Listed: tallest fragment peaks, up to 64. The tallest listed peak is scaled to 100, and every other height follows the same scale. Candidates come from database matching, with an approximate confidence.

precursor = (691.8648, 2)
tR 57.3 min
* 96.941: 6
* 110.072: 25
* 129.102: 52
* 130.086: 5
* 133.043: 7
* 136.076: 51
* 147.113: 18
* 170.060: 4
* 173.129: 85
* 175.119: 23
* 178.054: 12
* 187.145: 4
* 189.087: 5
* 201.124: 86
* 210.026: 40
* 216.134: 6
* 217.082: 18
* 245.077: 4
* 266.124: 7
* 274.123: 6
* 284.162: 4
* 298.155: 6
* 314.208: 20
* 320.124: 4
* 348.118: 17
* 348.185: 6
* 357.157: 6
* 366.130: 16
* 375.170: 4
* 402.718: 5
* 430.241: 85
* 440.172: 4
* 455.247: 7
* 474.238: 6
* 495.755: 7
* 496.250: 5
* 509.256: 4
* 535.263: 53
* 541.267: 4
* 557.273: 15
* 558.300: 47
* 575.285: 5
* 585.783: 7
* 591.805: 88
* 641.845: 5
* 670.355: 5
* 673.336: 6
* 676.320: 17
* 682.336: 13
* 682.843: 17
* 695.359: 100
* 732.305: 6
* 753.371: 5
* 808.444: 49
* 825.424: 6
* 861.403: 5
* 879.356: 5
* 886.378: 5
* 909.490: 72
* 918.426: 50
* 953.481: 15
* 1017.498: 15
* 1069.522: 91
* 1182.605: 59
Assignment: TVIC[Carbamidomethyl]TIHQPSAR
Chance of being right: 99%
Competing matches: nothing close
PTMs: carbamidomethylation on C4
Formula: C58H99N19O18S
Precursor mass error: +1.0 ppm
Intensity explained: 68%
Precursor neutral mass: 1381.715 Da
Annotated peaks: 175.119 = y1, 430.241 = y4, 558.300 = y5, 695.359 = y6, 348.185 = y6^2+, 808.444 = y7, 909.490 = y8, 455.247 = y8^2+, 1069.522 = y9, 535.263 = y9^2+, 1182.605 = y10, 591.805 = y10^2+, 201.124 = b2, 314.208 = b3, 474.238 = b4, 575.285 = b5, 825.424 = b7, 953.481 = b8, 541.267 = y5-NH3, 557.273 = b5-H2O, 670.355 = b6-H2O, 173.129 = a2, 266.124 = internal HQ, 274.123 = internal IC[Carbamidomethyl], 357.157 = internal IC[Carbamidomethyl]T-H2O, 375.170 = internal IC[Carbamidomethyl]T, 110.072 = immonium H, 133.043 = immonium C(cam)

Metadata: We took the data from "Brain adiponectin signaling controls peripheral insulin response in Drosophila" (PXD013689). The sample was prepared from Drosophila melanogaster. Co-immunoprecipitation mass spectrometry was used to find endogenous interactors of the Drosophila adiponectin receptor (AdipoR). Myc-tagged AdipoR was pulled down with anti-Myc beads from larvae that express it ubiquitously. Wild-type larvae and larvae expressing an unrelated Myc-tagged seven-pass membrane protein (Smo-myc) served as negative controls, and co-expression with human adiponectin served as a positive control, each in triplicate. Experimental condition: material: whole larvae lysate; extract: anti-Myc immunoprecipitation. Cleaved with trypsin. Instrument used: Q Exactive.